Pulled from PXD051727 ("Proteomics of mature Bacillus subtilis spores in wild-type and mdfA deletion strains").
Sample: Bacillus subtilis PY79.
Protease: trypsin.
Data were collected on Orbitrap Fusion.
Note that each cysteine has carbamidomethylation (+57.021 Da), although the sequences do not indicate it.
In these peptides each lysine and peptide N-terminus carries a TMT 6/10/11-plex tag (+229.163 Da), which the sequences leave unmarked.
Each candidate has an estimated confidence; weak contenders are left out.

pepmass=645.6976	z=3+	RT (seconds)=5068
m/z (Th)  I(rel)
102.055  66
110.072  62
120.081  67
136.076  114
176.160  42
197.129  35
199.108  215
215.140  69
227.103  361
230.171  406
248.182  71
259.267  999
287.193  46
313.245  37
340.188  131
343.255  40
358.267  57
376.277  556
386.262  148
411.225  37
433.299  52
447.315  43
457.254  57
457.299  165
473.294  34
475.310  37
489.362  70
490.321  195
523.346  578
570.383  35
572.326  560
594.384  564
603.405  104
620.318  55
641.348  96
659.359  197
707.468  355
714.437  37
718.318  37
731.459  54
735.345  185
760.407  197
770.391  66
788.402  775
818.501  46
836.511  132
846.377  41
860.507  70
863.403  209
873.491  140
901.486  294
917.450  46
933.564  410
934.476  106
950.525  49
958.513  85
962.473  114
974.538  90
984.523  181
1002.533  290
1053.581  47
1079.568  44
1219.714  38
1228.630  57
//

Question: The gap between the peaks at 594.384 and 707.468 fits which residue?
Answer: It works out to 113.084, which fits leucine or isoleucine (L/I) (residue mass 113.084).

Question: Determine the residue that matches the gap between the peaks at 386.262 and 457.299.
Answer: With a residue mass of 71.037, alanine (A) matches the gap of 71.037.

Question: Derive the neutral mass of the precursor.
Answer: A neutral mass of 1934.071 Da follows from (m/z − 1.00728) × 3.

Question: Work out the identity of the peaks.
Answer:
376.277	y1 +K
523.346	y2 +F
594.384	y3 +A
707.468	y4 +L
836.511	y5 +E
933.564	y6 +P
287.193	b1 +G
386.262	b2 +V
457.299	b3 +A
572.326	b4 +N[Deamidated]
659.359	b5 +S
788.402	b6 +E
901.486	b7 +L
1002.533	b8 +T
1228.630	b10 +PE
818.501	y5-H2O
641.348	b5-H2O
770.391	b6-H2O
984.523	b8-H2O
358.267	a2
760.407	a6
873.491	a7
974.538	a8
197.129	int(LT-H2O)
199.108	int(TP)
215.140	int(LT)
227.103	int(PE)
340.188	int(PEL)
411.225	int(PELA)
102.055	imm. E
120.081	imm. F
230.171	cleaved tag

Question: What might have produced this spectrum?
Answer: GVAN[Deamidated]SELTPELAFK
Assignment confidence: very high

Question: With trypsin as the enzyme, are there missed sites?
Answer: No, none.

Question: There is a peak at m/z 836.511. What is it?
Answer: Assignment for m/z 836.511: y5, i.e. the last 5 residues (ELAFK), charge 1+.

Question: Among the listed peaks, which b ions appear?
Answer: b1, b2, b3, b4, b5, b6, b7, b8 and b10.

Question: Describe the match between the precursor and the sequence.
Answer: Calculated m/z 645.6995 implies an error of -2.9 ppm.